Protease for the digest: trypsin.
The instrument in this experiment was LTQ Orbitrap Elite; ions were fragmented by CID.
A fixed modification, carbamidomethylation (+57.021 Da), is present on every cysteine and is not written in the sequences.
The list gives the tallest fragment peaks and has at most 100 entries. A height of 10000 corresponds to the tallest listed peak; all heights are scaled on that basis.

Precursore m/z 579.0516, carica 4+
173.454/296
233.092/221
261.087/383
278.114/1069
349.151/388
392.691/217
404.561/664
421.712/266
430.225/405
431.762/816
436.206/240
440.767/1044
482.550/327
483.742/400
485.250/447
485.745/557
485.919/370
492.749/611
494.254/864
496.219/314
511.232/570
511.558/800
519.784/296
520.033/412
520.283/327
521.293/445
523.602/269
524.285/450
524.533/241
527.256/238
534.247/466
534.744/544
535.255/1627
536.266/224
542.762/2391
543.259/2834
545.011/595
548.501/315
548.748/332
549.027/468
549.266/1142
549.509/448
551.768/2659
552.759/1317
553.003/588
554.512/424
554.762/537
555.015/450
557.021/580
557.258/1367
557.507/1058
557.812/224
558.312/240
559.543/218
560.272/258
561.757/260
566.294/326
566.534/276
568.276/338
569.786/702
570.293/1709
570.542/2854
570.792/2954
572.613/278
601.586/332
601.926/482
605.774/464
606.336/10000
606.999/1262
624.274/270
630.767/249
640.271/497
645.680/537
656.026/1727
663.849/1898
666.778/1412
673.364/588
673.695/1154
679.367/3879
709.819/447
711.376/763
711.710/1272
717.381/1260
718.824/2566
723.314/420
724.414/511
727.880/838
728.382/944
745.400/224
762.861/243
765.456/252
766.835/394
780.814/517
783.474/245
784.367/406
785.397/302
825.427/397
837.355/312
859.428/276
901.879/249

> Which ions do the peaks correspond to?
ion	m/z
y9^2	557.812
y10^2	606.336
y10^3	404.561
y11^2	663.849
y12^2	727.880
y13^3	523.602
y16^3	645.680
y17^3	679.367
y18^3	717.381
b2	278.114
b6	745.400
b7^2	430.225
b8^2	494.254
b9^2	551.768
b2-NH3	261.087
b7-NH3^2	421.712
b8-H2O^2	485.250
b8-NH3^2	485.745
b9-H2O^2	542.762
b9-NH3^2	543.259
internal PLNQD	568.276
y9^2 13C	558.312
y12^2 13C	728.382

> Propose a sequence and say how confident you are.
  YNTRPLNQDPPRVTFNQPR, 99%

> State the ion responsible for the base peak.
What appears at m/z 606.336 is y10^2, namely the last 10 residues (PPRVTFNQPR), charge 2+.

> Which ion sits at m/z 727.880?
m/z: 727.880 | Ion: y12^2 | Description: the last 12 residues (QDPPRVTFNQPR), charge 2+

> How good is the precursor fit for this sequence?
Error -0.1 ppm vs. calculated m/z 579.0516.

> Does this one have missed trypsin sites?
Cleavage did not occur after R12; the total is 1.